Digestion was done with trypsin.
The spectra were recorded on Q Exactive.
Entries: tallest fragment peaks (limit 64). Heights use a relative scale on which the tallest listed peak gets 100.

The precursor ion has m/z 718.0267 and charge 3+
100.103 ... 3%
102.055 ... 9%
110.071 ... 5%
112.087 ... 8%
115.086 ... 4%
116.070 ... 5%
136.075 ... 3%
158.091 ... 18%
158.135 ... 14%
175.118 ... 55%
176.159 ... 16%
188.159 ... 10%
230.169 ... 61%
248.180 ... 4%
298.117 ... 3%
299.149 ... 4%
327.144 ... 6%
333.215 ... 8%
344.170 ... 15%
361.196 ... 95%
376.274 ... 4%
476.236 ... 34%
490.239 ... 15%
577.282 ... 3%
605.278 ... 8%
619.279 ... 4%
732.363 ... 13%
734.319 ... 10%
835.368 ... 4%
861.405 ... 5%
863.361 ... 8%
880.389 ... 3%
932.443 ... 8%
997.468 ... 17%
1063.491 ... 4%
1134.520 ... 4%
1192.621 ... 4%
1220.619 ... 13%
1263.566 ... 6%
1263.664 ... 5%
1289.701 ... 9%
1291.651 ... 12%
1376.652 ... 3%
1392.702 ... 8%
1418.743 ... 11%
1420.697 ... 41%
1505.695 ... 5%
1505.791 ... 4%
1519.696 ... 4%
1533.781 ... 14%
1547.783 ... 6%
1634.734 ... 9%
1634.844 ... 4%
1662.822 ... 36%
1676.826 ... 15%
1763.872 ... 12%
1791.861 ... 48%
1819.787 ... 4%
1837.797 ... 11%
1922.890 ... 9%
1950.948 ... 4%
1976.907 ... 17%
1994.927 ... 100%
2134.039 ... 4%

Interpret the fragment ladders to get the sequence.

The precursor has m/z 718.0267 and charge 3+, which gives a neutral mass of 2151.058 Da.

From a start of water plus a proton (19.018), the y ions read from the C-terminal end:
y1 175.118: +156.100 = R
y2 361.196: +186.078 = W
y3 490.239: +129.043 = E
y4 619.279: +129.040 = E
y5 732.363: +113.084 = L/I
y6 861.405: +129.042 = E
y7 932.443: +71.038 = A
y8 1289.701: +357.258 = K(+229.16)
y9 1418.743: +129.042 = E
y10 1547.783: +129.040 = E
y11 1676.826: +129.043 = E
Difference between MH+ and the last y ion: 475.24 = a gap, perhaps D + M, after taking off the terminal +229.16

Stepping through the b ions from the N-terminus, beginning from a proton (1.007):
b2 476.236: +475.229 = a gap, perhaps D + M, after taking off the terminal +229.16
b3 605.278: +129.042 = E
b4 734.319: +129.041 = E
b5 863.361: +129.042 = E
b6 1220.619: +357.258 = K(+229.16)
b7 1291.651: +71.032 = A
b8 1420.697: +129.046 = E
b9 1533.781: +113.084 = L/I
b10 1662.822: +129.041 = E
b11 1791.861: +129.039 = E
The last b ion falls 342.19 short of MH+ minus water, which corresponds to a gap, perhaps R + W

Combined: [gap 475.229]EEEK(tmt)AELEEWR. These steps give only the mass of each gap. L is written for L/I.

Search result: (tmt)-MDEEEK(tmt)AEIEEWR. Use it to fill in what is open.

475.229: (tmt)-MD, 475.230 by calculation
Calculated mass 2151.056 Da; observed 2151.058 Da.

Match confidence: 0.99
Fragment annotation:
102.055  imm E
112.087  imm R-NH3
158.091  y1-NH3
175.118  y1
230.169  cleaved tag
333.215  a1
344.170  y2-NH3
361.196  y2
476.236  b2
490.239  y3
577.282  a3
605.278  b3
619.279  y4
732.363  y5
734.319  b4
835.368  a5
861.405  y6
863.361  b5
932.443  y7
1192.621  a6
1220.619  b6
1263.664  a7
1289.701  y8
1291.651  b7
1392.702  a8
1418.743  y9
1420.697  b8
1505.791  a9
1533.781  b9
1547.783  y10
1662.822  b10
1676.826  y11
1763.872  a11
1791.861  b11